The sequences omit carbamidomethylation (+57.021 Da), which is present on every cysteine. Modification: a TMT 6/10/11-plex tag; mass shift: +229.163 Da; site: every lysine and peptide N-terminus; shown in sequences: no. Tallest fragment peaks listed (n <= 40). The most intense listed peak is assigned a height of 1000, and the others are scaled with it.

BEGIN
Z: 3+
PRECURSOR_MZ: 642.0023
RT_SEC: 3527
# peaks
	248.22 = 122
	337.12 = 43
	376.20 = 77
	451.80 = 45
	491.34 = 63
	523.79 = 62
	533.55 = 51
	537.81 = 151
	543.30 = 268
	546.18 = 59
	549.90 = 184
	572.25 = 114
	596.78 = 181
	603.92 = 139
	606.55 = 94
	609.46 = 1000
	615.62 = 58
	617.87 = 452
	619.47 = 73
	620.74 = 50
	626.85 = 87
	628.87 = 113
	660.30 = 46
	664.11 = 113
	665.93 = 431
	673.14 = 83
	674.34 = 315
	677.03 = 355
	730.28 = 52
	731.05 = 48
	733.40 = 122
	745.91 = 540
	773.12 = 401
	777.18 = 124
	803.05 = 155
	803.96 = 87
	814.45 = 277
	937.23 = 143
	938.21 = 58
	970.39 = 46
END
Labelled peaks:
m/z 665.93: b10-H2O++
m/z 664.11: b4+
m/z 376.20: y1+
Leading candidate: DTSMECLGQPLSK
Estimated probability: 0.90
Mods: only the fixed ones | Chemical formula: C75[13C]8H140N18[15N]2O27S2 | Monoisotopic mass: 1922.9847 Da | Explained intensity: 9% | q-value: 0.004 | Organism: Mus musculus | Neutral mass: 1922.985 Da

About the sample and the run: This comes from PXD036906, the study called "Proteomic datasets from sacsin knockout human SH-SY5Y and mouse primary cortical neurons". The analysed material came from Mus musculus. Proteolysis: trypsin. Fragment ions were generated by CID. Low-resolution MS/MS; allow 0.5 m/z on fragment masses.